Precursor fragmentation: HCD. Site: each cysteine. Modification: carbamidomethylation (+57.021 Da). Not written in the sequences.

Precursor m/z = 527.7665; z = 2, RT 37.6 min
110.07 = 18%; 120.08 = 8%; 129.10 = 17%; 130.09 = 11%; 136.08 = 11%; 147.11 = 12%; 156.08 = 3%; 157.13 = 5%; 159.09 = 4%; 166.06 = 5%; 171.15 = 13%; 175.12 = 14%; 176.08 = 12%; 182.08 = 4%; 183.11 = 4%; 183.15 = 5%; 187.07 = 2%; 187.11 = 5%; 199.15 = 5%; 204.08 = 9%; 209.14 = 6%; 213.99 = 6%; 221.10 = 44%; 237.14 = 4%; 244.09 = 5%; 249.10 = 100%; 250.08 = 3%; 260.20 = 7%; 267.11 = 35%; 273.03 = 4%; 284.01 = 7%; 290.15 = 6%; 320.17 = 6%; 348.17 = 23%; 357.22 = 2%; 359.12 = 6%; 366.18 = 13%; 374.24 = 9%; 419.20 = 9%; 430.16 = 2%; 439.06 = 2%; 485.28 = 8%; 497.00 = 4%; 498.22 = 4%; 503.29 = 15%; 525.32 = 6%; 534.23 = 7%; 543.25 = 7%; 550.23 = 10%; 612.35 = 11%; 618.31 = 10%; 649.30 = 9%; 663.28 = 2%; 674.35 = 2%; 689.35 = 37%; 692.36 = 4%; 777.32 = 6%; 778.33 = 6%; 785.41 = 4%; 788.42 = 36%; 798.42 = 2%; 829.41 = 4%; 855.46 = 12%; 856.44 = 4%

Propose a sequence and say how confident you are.
EHVADENLK (almost certain)

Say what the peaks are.
y1 +K 147.11
y2 +L 260.20
y3 +N 374.24
y4 +E 503.29
y5 +D 618.31
y6 +A 689.35
y7 +V 788.42
b2 +EH 267.11
b3 +V 366.18
y1-H2O 129.10
y1-NH3 130.09
y3-NH3 357.22
y4-H2O 485.28
b2-H2O 249.10
b3-H2O 348.17
b5-H2O 534.23
b6-H2O 663.28
b7-H2O 777.32
internal AD 187.07
internal HV-CO 209.14
internal HV 237.14
internal EN 244.09
internal DEN 359.12
internal ADEN 430.16
H immonium 110.07

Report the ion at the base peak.
The ion at m/z 249.10 is b2-H2O, corresponding to the first 2 residues (EH), charge 1+ after loss of water.

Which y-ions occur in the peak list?
y1, y2, y3, y4, y5, y6 and y7.